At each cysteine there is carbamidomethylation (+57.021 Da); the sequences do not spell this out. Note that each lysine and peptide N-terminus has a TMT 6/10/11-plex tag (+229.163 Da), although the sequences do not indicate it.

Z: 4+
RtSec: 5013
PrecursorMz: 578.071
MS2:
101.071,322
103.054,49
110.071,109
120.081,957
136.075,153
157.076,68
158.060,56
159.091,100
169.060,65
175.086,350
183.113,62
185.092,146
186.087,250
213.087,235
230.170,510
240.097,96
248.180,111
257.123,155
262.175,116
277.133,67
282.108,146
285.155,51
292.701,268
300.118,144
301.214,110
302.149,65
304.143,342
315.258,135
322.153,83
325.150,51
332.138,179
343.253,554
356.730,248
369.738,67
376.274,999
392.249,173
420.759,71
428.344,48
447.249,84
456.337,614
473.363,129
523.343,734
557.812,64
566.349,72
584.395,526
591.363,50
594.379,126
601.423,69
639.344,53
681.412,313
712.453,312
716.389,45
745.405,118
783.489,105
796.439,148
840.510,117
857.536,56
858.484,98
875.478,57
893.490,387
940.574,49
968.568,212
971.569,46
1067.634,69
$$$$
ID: IIQQAGQVWFPDSAYK (confidence 99%)
Modifications: only the fixed ones
Intensity explained: 51%
Backbone bonds with an ion: 9 of 15
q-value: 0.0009
Source protein: Acetyl-CoA carboxylase 2 (Acacb, E9Q4Z2)
Position in protein: 2111-2126
Species: Mus musculus
Measured neutral mass: 2308.255 Da
Assigned peaks:
376.274: y1
120.081: Imm-F
456.337: b2
343.253: b1
584.395: b3
230.170: intact tag
101.071: Imm-Q
712.453: b4
968.568: b7
257.123: internal QAG
136.075: Imm-Y
282.108: internal PDS-H2O
300.118: internal PDS
315.258: a1
840.510: b6
783.489: b5
159.091: Imm-W
1067.634: b8
285.155: internal GQV
940.574: a7
428.344: a2

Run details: Material from Mus musculus was analysed. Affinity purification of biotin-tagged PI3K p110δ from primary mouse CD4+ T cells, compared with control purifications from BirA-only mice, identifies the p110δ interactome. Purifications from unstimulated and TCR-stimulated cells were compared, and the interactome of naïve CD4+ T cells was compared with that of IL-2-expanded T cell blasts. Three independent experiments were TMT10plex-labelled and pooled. Sample conditions: material: CD4+ T cell blasts; extract: streptavidin affinity purification; mixed: p110δ-AviTag vs control pull-down, unstimulated vs TCR-stimulated. Digestion was done with trypsin. Instrument: Q Exactive Plus (fragmentation by HCD).